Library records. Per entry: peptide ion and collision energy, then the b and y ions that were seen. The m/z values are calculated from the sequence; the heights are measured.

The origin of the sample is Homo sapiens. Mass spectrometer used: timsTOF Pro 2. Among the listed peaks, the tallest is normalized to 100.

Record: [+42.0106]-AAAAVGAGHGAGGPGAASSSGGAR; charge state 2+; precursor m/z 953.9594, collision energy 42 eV
360.199 100 y4
426.235 60 b5
483.256 48 b6
621.295 35 y7
748.374 77 b9
876.432 54 b11
917.444 41 y11
1031.486 26 y13
1102.524 22 y14
1159.545 25 y15
1353.625 37 y17

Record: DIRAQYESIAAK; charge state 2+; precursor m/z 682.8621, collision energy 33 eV
218.150 50 y2
289.187 29 y3
385.219 54 b3
489.303 29 y5
584.315 35 b5
618.346 46 y6
747.378 27 b6
781.409 27 y7
876.421 51 b7
909.468 40 y8
963.453 100 b8
980.505 17 y9
1076.537 10 b9
1147.574 26 b10
1218.611 64 b11

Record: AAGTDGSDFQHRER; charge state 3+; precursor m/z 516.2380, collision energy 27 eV
436.728 95 y6 2+
566.268 82 y9 2+
623.782 71 y10 2+
674.305 93 y11 2+
702.816 99 y12 2+
738.335 100 y13 2+

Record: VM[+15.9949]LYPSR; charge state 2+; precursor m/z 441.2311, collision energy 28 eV
247.111 16 b2
262.151 4 y2
359.204 39 y3
360.195 9 b3
522.267 52 y4
523.258 6 b4
635.351 100 y5
782.387 22 y6

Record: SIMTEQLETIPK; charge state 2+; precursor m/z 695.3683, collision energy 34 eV
201.123 12 b2
244.166 51 y2
332.164 23 b3
357.250 21 y3
433.212 14 b4
458.297 22 y4
562.254 15 b5
587.340 30 y5
690.313 5 b6
700.424 61 y6
803.397 14 b7
828.483 60 y7
932.439 11 b8
957.525 75 y8
1033.487 11 b9
1058.573 100 y9
1146.571 6 b10
1189.613 37 y10

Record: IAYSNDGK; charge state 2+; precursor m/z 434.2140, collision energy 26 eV
319.161 13 y3
433.204 14 y4
435.224 29 b4
520.236 24 y5
683.299 100 y6
721.315 3 b7
754.337 76 y7